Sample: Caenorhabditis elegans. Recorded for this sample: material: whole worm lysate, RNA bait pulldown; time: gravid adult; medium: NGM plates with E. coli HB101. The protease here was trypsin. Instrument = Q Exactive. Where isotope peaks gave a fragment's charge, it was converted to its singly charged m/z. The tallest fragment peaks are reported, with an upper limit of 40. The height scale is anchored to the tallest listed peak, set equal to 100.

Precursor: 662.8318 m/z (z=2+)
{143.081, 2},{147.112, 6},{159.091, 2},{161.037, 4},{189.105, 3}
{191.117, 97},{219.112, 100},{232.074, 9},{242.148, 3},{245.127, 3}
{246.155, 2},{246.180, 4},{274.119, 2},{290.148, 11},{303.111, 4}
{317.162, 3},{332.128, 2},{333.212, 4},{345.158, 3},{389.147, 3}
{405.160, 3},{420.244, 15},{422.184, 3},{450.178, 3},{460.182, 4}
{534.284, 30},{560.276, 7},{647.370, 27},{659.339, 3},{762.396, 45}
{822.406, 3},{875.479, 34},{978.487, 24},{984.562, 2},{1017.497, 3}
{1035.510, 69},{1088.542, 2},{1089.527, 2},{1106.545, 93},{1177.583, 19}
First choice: FAAGCLDINSSVK 99%
Formula: C57H93N15O19S; Precursor error: -0.2 ppm; Explained intensity: 94%; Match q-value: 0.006; Organism: Caenorhabditis elegans
Marked peaks: 147.112 [y1]; 246.180 [y2]; 333.212 [y3]; 420.244 [y4]; 534.284 [y5]; 647.370 [y6]; 762.396 [y7]; 875.479 [y8]; 978.487 [y9]; 1035.510 [y10]; 1106.545 [y11]; 1177.583 [y12]; 219.112 [b2]; 290.148 [b3]; 450.178 [b5]; 1017.497 [y10-H2O]; 1088.542 [y11-H2O]; 1089.527 [y11-NH3]; 191.117 [a2]; 422.184 [a5]; 143.081 [int(AA)]; 161.037 [int(GC)]; 232.074 [int(AGC)]; 274.119 [int(GCL)]; 303.111 [int(AAGC)]; 332.128 [int(CLD)]; 345.158 [int(AGCL)]; 389.147 [int(GCLD)]